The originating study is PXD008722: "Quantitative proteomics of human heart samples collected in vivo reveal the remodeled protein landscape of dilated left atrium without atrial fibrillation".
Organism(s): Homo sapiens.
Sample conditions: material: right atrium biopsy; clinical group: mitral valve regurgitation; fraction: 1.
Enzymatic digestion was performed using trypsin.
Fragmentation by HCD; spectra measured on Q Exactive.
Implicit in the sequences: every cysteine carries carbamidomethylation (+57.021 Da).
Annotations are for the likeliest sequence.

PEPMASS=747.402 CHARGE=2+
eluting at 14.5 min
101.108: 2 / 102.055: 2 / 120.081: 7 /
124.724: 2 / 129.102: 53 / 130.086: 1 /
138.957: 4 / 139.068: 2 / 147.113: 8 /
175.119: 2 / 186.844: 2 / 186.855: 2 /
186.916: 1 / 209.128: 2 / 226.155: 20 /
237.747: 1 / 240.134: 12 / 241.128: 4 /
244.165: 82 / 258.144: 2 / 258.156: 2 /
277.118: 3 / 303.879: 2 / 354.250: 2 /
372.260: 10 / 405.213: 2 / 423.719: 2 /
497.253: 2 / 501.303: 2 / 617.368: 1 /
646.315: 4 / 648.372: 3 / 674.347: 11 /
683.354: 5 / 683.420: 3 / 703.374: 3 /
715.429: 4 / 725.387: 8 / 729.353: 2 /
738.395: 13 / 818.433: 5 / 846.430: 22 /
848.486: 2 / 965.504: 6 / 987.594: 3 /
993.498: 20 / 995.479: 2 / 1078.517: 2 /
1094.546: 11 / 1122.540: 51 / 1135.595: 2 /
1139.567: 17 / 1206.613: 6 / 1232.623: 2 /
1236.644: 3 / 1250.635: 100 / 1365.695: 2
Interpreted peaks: Imm-K (101.108), Imm-E (102.055), Imm-F (120.081), y1-H2O (129.102), y1-NH3 (130.086), y1 (147.113), y2-H2O (226.155), int. EK-H2O (240.134), b2-NH3 (241.128), y2 (244.165), int. EK (258.144), b2 (258.156), int. FE (277.118), y3-H2O (354.250), y3 (372.260), int. FEK (405.213), b8^2 (423.719), b9^2 (497.253), y4 (501.303), b6 (646.315), y5 (648.372), b12^2 (674.347), b7-H2O (729.353), p-H2O^2 (738.395), a8 (818.433), b8 (846.430), y7 (848.486), a9 (965.504), b9 (993.498), a10 (1094.546), b10 (1122.540), y10 (1135.595), b11-H2O (1232.623), y11 (1236.644), b11 (1250.635)
Best candidate: TRTGTETVFEKPK
ID confidence: 0.99
Next best: n/a
PTMs: none | Elemental formula: C65H108N18O22 | Cleavages seen: 8 of 12 | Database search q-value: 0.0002 | Source protein: Musculoskeletal embryonic nuclear protein 1 (MUSTN1, Q8IVN3) | Taxon: Homo sapiens